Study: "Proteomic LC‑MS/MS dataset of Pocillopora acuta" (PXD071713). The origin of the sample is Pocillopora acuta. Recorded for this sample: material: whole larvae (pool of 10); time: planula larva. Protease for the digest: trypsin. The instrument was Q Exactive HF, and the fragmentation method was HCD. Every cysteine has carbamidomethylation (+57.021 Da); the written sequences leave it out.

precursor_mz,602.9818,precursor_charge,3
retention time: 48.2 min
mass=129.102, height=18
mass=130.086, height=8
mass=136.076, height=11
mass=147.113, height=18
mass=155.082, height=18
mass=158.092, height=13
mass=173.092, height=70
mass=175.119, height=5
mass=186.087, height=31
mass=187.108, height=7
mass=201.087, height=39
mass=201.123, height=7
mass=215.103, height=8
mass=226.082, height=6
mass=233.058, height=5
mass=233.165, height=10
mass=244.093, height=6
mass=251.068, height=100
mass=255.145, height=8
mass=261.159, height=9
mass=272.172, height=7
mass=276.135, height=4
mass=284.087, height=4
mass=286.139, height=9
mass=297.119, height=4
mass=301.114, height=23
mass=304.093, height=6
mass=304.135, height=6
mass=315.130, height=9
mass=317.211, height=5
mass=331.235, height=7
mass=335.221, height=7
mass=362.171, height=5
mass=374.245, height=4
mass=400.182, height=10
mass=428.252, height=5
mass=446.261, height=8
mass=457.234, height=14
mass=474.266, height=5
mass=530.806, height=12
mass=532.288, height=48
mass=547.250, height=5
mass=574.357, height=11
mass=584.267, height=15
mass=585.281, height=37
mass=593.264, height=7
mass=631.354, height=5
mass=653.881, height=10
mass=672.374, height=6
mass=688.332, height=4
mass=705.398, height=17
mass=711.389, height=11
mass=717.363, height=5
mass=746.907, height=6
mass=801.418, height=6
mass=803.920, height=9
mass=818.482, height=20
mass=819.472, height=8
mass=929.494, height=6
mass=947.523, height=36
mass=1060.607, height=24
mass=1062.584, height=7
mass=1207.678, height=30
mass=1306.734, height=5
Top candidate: AENADVFIELMKDAIK - almost certain, 99%
Chemical formula: C80H131N19O26S
Calculated mass: 1805.9233 Da
Matched intensity: 57%
Cleavages seen: 13 of 15
Precursor neutral mass: 1805.924 Da
Peak identities: y1-H2O at 129.10, y1-NH3 at 130.09, y1 at 147.11, internal-NA-CO at 158.09, a2 at 173.09, internal-NA at 186.09, internal-DV-CO at 187.11, b2 at 201.09, internal-DV at 215.10, internal-EN-H2O at 226.08, internal-FI-CO at 233.17, internal-EN at 244.09, internal-FI at 261.16, internal-ADV at 286.14, b3-H2O at 297.12, internal-NAD at 301.11, b3 at 315.13, y3 at 331.24, internal-DVF at 362.17, internal-NADV at 400.18, y4-H2O at 428.25, y4 at 446.26, y8++ at 474.27, y9++ at 530.81, y5 at 574.36, y11++ at 653.88, y6 at 705.40, y12++ at 711.39, y13++ at 746.91, y7 at 818.48, y8 at 947.52, y9 at 1060.61, y10 at 1207.68, y11 at 1306.73